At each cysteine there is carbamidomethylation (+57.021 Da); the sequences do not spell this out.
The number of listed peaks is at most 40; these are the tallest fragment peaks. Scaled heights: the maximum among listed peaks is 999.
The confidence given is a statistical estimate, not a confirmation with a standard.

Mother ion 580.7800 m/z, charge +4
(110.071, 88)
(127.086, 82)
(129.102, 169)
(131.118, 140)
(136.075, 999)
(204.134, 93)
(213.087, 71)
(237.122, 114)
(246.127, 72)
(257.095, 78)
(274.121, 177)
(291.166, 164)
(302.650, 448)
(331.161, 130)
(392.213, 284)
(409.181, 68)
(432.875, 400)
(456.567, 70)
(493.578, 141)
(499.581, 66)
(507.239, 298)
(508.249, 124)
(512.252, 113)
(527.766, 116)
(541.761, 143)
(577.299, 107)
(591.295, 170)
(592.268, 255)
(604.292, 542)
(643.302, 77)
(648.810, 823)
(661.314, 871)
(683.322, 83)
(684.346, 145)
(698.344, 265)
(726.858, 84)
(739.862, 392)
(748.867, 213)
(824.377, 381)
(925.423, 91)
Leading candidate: LCSKYHVGHVDVTYGPDTSGK
Confidence: 99%
PTMs: only the fixed ones; Elemental formula: C101H154N28O33S; Explained intensity: 82%; Precursor neutral mass: 2319.091 Da; Order not fixed by the main ion series: L1-C2, S3-H9, G20-K21
Matched peaks: 136.08 (Imm-Y) | 661.31 (y7) | 648.81 (b11^2) | 604.29 (y6) | 302.65 (y6^2) | 432.88 (b11^3) | 739.86 (b13-18^2) | 824.38 (y8) | 507.24 (y5) | 392.21 (y4) | 698.34 (b12^2) | 748.87 (b13^2) | 274.12 (b2) | 591.30 (b10^2) | 129.10 (y1-18) | 291.17 (y3) | 541.76 (b9^2) | 331.16 (y7^2) | 204.13 (y2) | 925.42 (y9) | 110.07 (Imm-H) | 643.30 (y7-18) | 246.13 (a2) | 213.09 (int PD) | 409.18 (int GHVD) | 499.58 (b13^3)

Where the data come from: Sample details: run type: standard. The technique used to fragment the peptides was HCD. The peptides are synthetic standards.